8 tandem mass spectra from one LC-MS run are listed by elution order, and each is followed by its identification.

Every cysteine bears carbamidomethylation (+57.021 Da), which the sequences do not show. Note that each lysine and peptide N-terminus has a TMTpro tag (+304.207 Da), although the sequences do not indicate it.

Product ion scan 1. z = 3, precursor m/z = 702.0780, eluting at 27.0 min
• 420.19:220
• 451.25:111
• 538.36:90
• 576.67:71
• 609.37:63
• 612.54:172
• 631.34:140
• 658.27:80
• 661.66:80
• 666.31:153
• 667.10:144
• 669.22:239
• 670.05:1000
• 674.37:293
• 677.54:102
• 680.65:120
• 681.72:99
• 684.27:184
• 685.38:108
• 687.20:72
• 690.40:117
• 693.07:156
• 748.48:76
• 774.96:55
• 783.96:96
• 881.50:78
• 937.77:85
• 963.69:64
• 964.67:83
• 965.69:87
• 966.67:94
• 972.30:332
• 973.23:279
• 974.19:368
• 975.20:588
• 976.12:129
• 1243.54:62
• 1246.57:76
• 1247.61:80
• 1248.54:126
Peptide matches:
  ETKNAANASASK	90%
Modified residues: only the fixed ones; Bond coverage: 5 of 11; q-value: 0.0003; Protein match: Microtubule-associated protein 1B (MAP1B, P46821)
Labelled peaks: 669.22: b7++, 612.54: b6++, 451.25: y1, 783.96: b10++, 538.36: y2, 881.50: y6, 748.48: b9++, 609.37: y3, 774.96: b10-H2O++

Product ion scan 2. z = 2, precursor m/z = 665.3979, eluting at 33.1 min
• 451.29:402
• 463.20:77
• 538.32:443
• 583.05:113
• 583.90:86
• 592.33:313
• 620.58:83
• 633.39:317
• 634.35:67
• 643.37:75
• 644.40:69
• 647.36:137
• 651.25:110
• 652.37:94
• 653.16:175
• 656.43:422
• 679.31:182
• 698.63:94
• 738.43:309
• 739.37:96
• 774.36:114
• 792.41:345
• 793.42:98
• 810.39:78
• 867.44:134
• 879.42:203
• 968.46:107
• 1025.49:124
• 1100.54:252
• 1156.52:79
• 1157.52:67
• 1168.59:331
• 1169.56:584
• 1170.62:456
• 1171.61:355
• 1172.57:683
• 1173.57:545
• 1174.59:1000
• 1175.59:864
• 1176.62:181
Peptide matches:
  GTESISK	99%
Modified residues: only the fixed ones; Bond coverage: 6 of 6; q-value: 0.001; Protein match: Peptidyl-prolyl cis-trans isomerase FKBP3 (FKBP3, Q00688)
Labelled peaks: 538.32: y2, 656.43: prec-H2O++, 451.29: y1, 792.41: b5, 592.33: b3, 738.43: y4, 879.42: b6, 679.31: b4, 867.44: y5, 774.36: b5-H2O, 651.25: y3 or a4, 968.46: y6, 793.42: b5 iso1, 739.37: y4 iso1, 463.20: b2

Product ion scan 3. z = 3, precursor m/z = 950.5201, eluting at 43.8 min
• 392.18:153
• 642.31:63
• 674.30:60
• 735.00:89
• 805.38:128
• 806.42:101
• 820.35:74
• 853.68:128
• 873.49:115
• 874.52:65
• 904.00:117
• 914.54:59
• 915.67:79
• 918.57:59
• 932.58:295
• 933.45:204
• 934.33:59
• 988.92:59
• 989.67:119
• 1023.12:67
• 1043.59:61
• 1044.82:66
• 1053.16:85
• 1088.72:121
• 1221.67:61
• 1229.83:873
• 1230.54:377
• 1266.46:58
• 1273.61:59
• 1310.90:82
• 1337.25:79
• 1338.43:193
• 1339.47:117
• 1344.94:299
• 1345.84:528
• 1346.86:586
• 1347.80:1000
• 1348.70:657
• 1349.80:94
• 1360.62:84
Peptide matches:
  SPGQAQLGPQLGQPQPRPPPQGGPR	90%
Modified residues: only the fixed ones; Bond coverage: 10 of 24; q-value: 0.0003; Protein match: Synapsin-3 (SYN3, O14994)
Labelled peaks: 1229.83: y24++, 932.58: y18++, 1338.43: b24++, 392.18: b1, 805.38: y8, 1088.72: y21++, 904.00: y17++, 873.49: b6, 735.00: y14++, 1053.16: y20++, 820.35: y24+++, 1023.12: b17++, 874.52: b6 iso1, 642.31: y12++, 1043.59: b8, 674.30: b4, 988.92: y19++

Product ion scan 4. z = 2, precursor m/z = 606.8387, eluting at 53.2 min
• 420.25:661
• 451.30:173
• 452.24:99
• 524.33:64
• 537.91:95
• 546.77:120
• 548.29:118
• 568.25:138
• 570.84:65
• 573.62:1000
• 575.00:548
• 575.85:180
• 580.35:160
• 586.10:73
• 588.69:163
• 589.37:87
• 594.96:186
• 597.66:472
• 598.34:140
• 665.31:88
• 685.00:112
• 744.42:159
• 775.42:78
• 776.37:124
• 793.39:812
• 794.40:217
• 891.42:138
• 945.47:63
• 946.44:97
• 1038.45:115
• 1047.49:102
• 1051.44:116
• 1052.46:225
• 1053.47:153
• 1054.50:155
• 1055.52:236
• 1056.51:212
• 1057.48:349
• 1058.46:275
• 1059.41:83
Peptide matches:
  DQPVFFR	99%
Modified residues: only the fixed ones; Bond coverage: 6 of 6; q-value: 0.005; Protein match: Autophagy-related protein 2 homolog B (ATG2B, Q96BY7)
Labelled peaks: 793.39: y6, 420.25: b1, 597.66: prec-H2O++, 794.40: y6 iso1, 451.30: y3-H2O, 744.42: b4, 568.25: y4, 891.42: b5, 776.37: y6-NH3, 548.29: b2, 1038.45: b6, 665.31: y5, 775.42: y6-H2O

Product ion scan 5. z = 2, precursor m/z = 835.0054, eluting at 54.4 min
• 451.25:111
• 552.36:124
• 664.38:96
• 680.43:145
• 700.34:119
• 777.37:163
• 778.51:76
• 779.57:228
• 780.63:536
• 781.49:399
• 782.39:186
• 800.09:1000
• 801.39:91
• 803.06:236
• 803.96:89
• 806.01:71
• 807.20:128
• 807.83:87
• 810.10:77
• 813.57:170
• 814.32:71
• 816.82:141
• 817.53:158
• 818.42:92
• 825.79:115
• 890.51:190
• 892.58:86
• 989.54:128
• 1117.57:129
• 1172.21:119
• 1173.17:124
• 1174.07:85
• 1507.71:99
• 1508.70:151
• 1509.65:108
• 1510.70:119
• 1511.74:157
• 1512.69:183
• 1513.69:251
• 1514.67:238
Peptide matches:
  TEELIVQTK	99%
Modified residues: only the fixed ones; Bond coverage: 6 of 8; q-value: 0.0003; Protein match: Neurolysin, mitochondrial (NLN, Q9BYT8)
Labelled peaks: 779.57: y4, 890.51: b5, 777.37: b4, 680.43: y3, 1117.57: b7, 989.54: b6, 552.36: y2, 451.25: y1, 664.38: b3, 892.58: y5, 778.51: b4 iso1

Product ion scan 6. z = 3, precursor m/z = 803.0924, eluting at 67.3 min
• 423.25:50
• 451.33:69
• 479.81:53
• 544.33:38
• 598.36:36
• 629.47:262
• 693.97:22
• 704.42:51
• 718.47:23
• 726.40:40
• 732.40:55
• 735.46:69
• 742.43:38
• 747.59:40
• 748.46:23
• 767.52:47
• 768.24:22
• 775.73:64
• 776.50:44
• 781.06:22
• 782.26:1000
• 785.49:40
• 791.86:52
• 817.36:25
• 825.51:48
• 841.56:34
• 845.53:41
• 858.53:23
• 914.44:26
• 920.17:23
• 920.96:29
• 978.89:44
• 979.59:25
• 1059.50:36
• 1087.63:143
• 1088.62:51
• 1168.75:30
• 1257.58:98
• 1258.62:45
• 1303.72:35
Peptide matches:
  AELDEMYGQQIVQM(ox)K	90%
Modified residues: oxidation on M14; Bond coverage: 4 of 14; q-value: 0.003; Protein match: A-kinase anchor protein 9 (AKAP9, Q99996)
Labelled peaks: 735.46: b10++, 451.33: y1, 791.86: b11++, 825.51: y4, 841.56: b12++

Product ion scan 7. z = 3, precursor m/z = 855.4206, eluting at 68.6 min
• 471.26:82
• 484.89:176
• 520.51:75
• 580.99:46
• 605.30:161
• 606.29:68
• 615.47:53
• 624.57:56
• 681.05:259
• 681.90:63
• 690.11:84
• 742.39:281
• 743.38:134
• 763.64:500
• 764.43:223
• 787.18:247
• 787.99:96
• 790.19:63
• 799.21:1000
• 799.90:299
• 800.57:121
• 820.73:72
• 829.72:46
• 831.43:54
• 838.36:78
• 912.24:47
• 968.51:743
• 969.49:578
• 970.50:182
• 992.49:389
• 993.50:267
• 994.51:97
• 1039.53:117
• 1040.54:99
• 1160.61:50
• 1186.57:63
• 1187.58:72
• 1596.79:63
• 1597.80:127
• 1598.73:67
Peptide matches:
  SAMDSPVPASMFAPEPSSPGAAR	90%
Modified residues: only the fixed ones; Bond coverage: 7 of 22; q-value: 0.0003; Protein match: GTP-binding protein 1 (GTPBP1, O00178)
Labelled peaks: 799.21: b13++, 968.51: y10, 969.49: y10 iso1, 763.64: b12++, 992.49: b7, 742.39: y8, 993.50: b7 iso1, 681.05: b11-H2O++, 787.18: y16++, 484.89: y10++, 743.38: y8 iso1, 1039.53: y11, 1040.54: y11 iso1, 690.11: b11++, 471.26: y5, 838.36: b14-H2O++, 520.51: y11++, 1186.57: y12, 1596.79: b13, 1160.61: b9, 912.24: b15++, 580.99: b9++

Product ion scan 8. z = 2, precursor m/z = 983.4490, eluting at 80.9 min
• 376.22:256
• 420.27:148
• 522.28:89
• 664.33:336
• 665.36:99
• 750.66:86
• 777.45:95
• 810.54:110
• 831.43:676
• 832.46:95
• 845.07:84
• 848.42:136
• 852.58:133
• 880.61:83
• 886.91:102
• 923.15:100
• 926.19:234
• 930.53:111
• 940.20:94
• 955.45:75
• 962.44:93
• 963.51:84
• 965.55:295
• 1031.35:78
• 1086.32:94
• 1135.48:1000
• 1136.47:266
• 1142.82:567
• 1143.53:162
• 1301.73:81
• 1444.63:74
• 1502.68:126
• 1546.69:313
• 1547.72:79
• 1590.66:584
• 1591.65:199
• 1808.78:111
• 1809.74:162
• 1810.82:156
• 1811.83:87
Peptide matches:
  APGWDPLCWDECR	90%
Modified residues: only the fixed ones; Bond coverage: 3 of 12; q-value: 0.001; Protein match: IgGFc-binding protein (FCGBP, Q9Y6R7)
Labelled peaks: 1135.48: y8, 831.43: b5, 1590.66: y12, 1136.47: y8 iso1, 376.22: b1, 1591.65: y12 iso1, 1502.68: b10, 832.46: b5 iso1

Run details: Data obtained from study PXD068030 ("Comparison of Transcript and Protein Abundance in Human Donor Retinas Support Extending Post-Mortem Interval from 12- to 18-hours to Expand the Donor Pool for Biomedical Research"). Sample source (organism): Homo sapiens. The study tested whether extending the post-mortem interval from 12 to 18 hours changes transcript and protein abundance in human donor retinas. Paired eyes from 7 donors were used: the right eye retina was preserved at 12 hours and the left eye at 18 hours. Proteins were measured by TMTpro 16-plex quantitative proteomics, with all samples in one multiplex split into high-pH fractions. Retina punches were lysed in SDS/TEAB by bead beating and sonication, then S-Trap trypsin digested and TMTpro 16-plex labelled. The mixture was split into 20 online high-pH fractions, then run on low-pH 140-min RP LC on an Orbitrap Eclipse with SPS-MS3. The sample: material: retina (macular punch inferior to fovea); mixed in multiplex: post-mortem interval 12 h and 18 h, 7 donors; fraction: high pH fraction 23% acetonitrile. The peptides result from digestion with trypsin. Spectra from Orbitrap Eclipse, fragmentation method CID. MS2 resolution: low (0.5 m/z tolerance).